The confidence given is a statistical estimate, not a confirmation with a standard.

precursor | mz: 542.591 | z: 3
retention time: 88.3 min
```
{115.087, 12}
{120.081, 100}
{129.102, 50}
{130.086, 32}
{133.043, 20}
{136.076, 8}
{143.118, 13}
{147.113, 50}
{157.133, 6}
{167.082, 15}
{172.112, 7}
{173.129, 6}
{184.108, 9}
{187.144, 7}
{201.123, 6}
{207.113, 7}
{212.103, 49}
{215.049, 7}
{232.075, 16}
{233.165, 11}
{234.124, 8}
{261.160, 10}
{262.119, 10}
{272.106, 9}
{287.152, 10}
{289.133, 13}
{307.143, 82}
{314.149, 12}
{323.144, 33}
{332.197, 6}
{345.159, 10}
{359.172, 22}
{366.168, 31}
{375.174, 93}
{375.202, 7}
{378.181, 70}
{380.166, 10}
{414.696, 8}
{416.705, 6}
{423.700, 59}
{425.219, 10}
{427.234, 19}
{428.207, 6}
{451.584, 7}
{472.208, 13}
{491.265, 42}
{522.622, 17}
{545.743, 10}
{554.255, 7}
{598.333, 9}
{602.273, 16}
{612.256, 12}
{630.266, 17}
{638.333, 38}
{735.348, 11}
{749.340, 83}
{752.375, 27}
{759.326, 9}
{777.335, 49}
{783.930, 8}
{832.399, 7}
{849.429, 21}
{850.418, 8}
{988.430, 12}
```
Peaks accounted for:
| m/z | ion |
|---|---|
| 147.113 | y1 |
| 307.143 | y2 |
| 378.181 | y3 |
| 491.265 | y4 |
| 638.333 | y5 |
| 752.375 | y6 |
| 849.429 | y7 |
| 425.219 | y7++ |
| 272.106 | b2 |
| 428.207 | b3 |
| 630.266 | b5 |
| 777.335 | b6 |
| 988.430 | b8 |
| 129.102 | y1-H2O |
| 130.086 | y1-NH3 |
| 289.133 | y2-H2O |
| 735.348 | y6-NH3 |
| 832.399 | y7-NH3 |
| 416.705 | y7-NH3++ |
| 612.256 | b5-H2O |
| 759.326 | b6-H2O |
| 380.166 | b6-H2O++ |
| 602.273 | a5 |
| 749.340 | a6 |
| 184.108 | PN-CO internal |
| 212.103 | PN internal |
| 232.075 | AC[+57.0215] internal |
| 233.165 | FL-CO internal |
| 234.124 | NF-CO internal |
| 261.160 | FL internal |
| 262.119 | NF internal |
| 332.197 | FLA internal |
| 345.159 | LAC[+57.0215] internal |
| 359.172 | FPN internal |
| 375.202 | NFL internal |
| 120.081 | F immonium |
| 133.043 | C(cam) immonium |
Ranking:
1) C[+39.9949]KRDSFPNFLAC[+57.0215]K, 0.75
2) something else, 0.25
Measured neutral mass: 1624.751 Da

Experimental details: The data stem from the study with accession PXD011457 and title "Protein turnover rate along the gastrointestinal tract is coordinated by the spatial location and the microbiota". The sample derives from Mus musculus. Conditions of this sample: fraction: SAX fraction pH 11. The proteins had been digested by trypsin. The peptide ions were fragmented by HCD.